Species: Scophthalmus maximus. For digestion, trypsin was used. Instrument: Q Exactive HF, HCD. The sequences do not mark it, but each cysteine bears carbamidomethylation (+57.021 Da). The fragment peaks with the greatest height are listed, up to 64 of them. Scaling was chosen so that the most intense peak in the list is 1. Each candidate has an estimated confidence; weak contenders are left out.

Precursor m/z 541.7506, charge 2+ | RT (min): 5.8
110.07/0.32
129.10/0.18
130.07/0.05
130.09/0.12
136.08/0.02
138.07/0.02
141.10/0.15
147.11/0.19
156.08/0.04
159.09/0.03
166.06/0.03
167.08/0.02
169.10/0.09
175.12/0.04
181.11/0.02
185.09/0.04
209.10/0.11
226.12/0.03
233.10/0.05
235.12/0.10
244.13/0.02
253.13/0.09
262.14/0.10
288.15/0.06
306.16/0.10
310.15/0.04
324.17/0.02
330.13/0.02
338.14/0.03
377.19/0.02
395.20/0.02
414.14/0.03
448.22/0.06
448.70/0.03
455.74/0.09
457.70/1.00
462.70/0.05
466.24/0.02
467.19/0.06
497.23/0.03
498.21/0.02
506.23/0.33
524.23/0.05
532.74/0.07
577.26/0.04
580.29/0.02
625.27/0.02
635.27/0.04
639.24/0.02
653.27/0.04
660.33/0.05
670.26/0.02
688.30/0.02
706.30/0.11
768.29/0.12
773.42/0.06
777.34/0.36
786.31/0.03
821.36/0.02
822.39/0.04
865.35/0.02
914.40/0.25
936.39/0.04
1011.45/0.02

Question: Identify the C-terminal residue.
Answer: Lysine, written K.

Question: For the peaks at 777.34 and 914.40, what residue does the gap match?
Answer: The gap amounts to 137.06; the matching residue is histidine (H) at residue mass 137.06.

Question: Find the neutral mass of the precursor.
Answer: 1081.487 Da, obtained as 2 × (m/z − 1.00728).

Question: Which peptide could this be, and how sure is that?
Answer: APHAEEWDK
Confidence: secure, 99%

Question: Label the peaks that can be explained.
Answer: 110.07 Imm-H, 129.10 y1-H2O, 130.09 y1-NH3, 141.10 a2, 147.11 y1, 159.09 Imm-W, 169.10 b2, 181.11 int(HA-CO), 209.10 int(HA), 235.12 int(PH), 244.13 y2-H2O, 262.14 y2, 288.15 b3-H2O, 306.16 b3, 330.13 int(AEE), 338.14 int(HAE), 377.19 b4, 448.22 y3, 448.70 y7-H2O++, 457.70 y7++, 467.19 int(HAEE), 497.23 y8-H2O++, 506.23 b5, 532.74 precursor-H2O++, 577.26 y4, 688.30 y5-H2O, 706.30 y5, 777.34 y6, 821.36 b7, 914.40 y7, 936.39 b8, 1011.45 y8
Likely also present: EMGGGANAAAPH, 2+, precursor 541.74. Ions: 156.08 y1, 253.13 y2, 324.17 y3, 395.20 y4, 466.24 y5, 580.29 y6, 822.39 y10